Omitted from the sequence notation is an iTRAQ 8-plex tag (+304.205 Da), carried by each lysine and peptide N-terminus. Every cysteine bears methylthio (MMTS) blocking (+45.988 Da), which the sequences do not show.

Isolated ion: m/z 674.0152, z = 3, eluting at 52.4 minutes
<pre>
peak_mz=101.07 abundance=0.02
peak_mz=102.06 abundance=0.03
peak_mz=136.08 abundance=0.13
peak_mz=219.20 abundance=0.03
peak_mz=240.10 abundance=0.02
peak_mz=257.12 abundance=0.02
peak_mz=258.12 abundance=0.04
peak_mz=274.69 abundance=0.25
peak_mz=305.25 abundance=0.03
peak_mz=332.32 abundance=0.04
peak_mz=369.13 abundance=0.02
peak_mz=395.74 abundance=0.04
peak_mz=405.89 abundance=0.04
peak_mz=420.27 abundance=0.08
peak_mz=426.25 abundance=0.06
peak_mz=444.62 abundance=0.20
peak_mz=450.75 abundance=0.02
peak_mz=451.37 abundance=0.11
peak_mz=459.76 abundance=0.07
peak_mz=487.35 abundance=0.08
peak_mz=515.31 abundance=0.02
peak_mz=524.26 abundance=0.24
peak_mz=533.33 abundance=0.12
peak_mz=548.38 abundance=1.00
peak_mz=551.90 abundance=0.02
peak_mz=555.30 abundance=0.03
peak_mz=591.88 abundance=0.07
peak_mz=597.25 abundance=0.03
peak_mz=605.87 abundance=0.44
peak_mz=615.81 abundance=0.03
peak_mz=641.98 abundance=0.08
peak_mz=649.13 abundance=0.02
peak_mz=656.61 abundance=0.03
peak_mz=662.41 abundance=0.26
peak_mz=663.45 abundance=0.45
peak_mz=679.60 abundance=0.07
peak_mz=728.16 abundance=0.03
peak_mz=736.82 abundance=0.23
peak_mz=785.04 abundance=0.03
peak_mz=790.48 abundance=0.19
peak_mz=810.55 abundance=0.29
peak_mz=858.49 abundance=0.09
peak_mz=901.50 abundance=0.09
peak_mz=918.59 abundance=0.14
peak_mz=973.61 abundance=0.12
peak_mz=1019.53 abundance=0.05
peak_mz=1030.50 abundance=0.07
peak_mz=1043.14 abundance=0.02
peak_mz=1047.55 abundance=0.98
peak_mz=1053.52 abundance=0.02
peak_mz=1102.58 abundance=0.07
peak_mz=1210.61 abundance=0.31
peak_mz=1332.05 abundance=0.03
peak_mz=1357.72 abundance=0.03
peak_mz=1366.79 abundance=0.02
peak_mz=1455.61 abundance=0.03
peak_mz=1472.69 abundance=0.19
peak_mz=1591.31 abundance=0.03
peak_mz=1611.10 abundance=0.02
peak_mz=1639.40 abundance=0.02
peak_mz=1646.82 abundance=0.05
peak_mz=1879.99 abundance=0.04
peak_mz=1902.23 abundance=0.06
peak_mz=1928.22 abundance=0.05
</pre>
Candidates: {"DLEQQEYFDPK": "99%"}
Chemical formula: C77[13C]14H138N20[15N]2O29 | Theoretical neutral mass: 2019.0410 Da | Precursor mass error: -8.5 ppm | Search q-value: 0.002 | Observed mass: 2019.024 Da
Fragment annotation:
| m/z | ion |
|---|---|
| 548.38 | y2 |
| 1047.55 | b6 |
| 663.45 | y3 |
| 605.87 | b7 2+ |
| 1210.61 | b7 |
| 810.55 | y4 |
| 662.41 | b3 |
| 274.69 | y2 2+ |
| 524.26 | b6 2+ |
| 736.82 | b9 2+ |
| 1472.69 | b9 |
| 790.48 | b4 |
| 918.59 | b5 |
| 136.08 | Y immonium |
| 973.61 | y5 |
| 533.33 | b2 |
| 451.37 | y1 |
| 901.50 | b5-NH3 |
| 420.27 | b1 |
| 487.35 | y5 2+ |
| 679.60 | b8 2+ |
| 1102.58 | y6 |
| 459.76 | b5 2+ |
| 1030.50 | b6-NH3 |
| 332.32 | y3 2+ |
| 405.89 | y4 2+ |
| 395.74 | b4 2+ |
| 1455.61 | b9-NH3 |
| 615.81 | y7 2+ |
| 1357.72 | b8 |
| 551.90 | y6 2+ |
| 515.31 | b2-H2O |

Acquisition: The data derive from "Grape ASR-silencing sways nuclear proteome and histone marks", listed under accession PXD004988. Source organism: Vitis vinifera. Experimental condition: strain: 41B embryogenic cell line; material: nuclei of embryogenic suspension cells; medium: half-strength MS medium with glycerol, maltose and naphthoxyacetic acid; extract: NaCl fraction (nucleosolic proteins); itraq mix: wild type (4 channels) and VvMSA-RNAi (4 channels). Digestion: trypsin. Instrument of acquisition: LTQ Orbitrap Velos. Fragment m/z values are accurate only to about 0.5.